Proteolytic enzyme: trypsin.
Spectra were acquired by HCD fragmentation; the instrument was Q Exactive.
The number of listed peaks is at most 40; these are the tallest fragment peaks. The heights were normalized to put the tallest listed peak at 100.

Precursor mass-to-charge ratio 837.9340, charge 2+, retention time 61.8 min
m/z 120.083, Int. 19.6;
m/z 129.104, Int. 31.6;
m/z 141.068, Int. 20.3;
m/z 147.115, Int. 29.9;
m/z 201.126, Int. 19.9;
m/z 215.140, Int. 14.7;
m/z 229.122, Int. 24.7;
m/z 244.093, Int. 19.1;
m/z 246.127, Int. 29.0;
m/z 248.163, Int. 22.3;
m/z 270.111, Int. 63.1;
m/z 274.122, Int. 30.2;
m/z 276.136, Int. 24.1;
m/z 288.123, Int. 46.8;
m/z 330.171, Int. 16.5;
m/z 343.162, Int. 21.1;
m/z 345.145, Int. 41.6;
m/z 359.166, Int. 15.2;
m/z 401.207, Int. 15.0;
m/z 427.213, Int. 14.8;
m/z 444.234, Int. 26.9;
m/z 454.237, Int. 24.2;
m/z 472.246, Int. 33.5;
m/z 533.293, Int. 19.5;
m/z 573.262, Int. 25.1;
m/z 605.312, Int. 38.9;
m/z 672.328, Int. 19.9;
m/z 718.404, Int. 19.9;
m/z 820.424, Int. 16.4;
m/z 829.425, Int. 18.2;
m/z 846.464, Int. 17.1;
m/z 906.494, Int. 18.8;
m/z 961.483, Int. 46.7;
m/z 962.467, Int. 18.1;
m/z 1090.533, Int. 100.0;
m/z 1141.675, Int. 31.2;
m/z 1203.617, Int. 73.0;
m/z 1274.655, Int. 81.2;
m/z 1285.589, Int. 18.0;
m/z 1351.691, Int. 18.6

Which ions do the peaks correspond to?
129.104 is y1-H2O, 141.068 is b2-H2O, 147.115 is y1, 270.111 is b3-H2O, 288.123 is b3, 401.207 is b4, 454.237 is b5-H2O, 472.246 is b5, 605.312 is y5, 718.404 is y6, 829.425 is p-NH3++, 846.464 is y7, 961.483 is y8, 1090.533 is y9, 1203.617 is y10, 1274.655 is y11

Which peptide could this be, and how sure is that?
GTEIAIEDQIC[Carbamidomethyl]QGLK
ID confidence: 99%

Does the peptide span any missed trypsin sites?
No, none.

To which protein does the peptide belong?
Non-selective voltage-gated ion channel VDAC2 (VDAC2, P45880), residues 93 to 107.